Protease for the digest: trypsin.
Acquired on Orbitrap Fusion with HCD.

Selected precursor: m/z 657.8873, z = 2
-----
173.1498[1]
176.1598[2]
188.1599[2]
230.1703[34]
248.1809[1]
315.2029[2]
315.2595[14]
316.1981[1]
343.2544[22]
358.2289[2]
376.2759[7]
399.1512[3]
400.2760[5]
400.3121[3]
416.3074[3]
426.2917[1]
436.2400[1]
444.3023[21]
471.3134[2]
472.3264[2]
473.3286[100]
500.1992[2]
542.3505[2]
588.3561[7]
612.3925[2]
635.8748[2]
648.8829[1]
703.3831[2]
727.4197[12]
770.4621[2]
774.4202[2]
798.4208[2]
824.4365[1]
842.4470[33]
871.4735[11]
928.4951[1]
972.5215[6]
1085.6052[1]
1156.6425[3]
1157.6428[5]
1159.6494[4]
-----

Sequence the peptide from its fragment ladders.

The precursor is at m/z 657.8873, its charge is 2+, and its neutral mass is 1313.760 Da.

From the C-terminus, the y series, with water plus one proton (19.018) as its origin:
y1 376.2759: +357.2581 = K(+229.16)
y2 473.3286: +97.0527 = P
y3 588.3561: +115.0275 = D
y4 703.3831: +115.0270 = D
y5 774.4202: +71.0371 = A
y6 871.4735: +97.0533 = P
y7 972.5215: +101.0480 = T
Taking the last y ion from MH+ leaves 342.25 = L/I with the terminal +229.16

b series from the N-terminal end, starting value H+ (1.007):
b1 343.2544: +342.2471 = L/I with the terminal +229.16
b2 444.3023: +101.0479 = T
b4 612.3925: +168.0902 = a gap that could be A + P
b5 727.4197: +115.0272 = D
b6 842.4470: +115.0273 = D
From: last b ion; to: whole peptide (MH+ - H2O); difference: 454.31 = a gap that could be K(+229.16) + P

The matched sequence, [TMT6plex]-ITPADDPK[TMT6plex], has a theoretical mass of 1313.760 Da. The steps do not tell L from I, so the letters chosen there are not shown by the ladders.

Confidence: 99%
Annotation:
- y2+, 473.33
- tag ion, 230.17
- b6+, 842.45
- b1+, 343.25
- b2+, 444.30
- a1+, 315.26
- b5+, 727.42
- y6+, 871.47
- y3+, 588.36
- y1+, 376.28
- y7+, 972.52
- a2+, 416.31
- internal-PADD, 399.15
- b4+, 612.39
- y4+, 703.38
- y5+, 774.42
- b2-H2O+, 426.29
- p-H2O++, 648.88
- b6-H2O+, 824.44
- y6++, 436.24